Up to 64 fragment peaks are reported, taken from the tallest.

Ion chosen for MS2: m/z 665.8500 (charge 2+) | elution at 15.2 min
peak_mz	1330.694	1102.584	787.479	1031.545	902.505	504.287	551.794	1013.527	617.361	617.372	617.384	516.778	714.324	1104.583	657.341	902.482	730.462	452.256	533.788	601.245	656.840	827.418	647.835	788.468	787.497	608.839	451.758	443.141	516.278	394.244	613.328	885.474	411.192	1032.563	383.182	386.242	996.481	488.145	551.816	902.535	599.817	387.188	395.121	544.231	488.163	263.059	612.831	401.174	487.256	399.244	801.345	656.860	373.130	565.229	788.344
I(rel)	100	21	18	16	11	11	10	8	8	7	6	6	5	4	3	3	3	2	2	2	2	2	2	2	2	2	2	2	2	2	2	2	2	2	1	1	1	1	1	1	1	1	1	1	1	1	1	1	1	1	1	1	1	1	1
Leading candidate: DLAEDGLLSNKR (99%)
Modifications: none | Chemical formula: C55H95N17O21 | Calculated monoisotopic mass: 1329.6888 Da | Explained intensity: 78% | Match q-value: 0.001 | Precursor neutral mass: 1329.685 Da | Cleavage: one end was not made by the enzyme | Residues the ladder does not order: D1-L2, S9-R12
Labelled peaks: precursor 1330.694, y10 1102.584, y7 787.479, y9 1031.545, y8 902.505, y4 504.287, y10++ 551.794, y9-H2O 1013.527, y5 617.372, b7 714.324, precursor-NH3++ 657.341, y6 730.462, b6 601.245, precursor-H2O++ 656.840, b8 827.418, y8++ 451.758, y9++ 516.278, y7++ 394.244, y8-NH3 885.474, b4-H2O 411.192, y11-NH3++ 599.817, b5 544.231, y4-NH3 487.256, y3-H2O 399.244

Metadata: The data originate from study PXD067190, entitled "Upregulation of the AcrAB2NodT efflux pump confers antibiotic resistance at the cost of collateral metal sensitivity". Organism of origin: Caulobacter vibrioides. Conditions of this sample: material: whole cells (total protein fraction). The peptides come from proteins digested with trypsin. The instrument used was timsTOF Pro.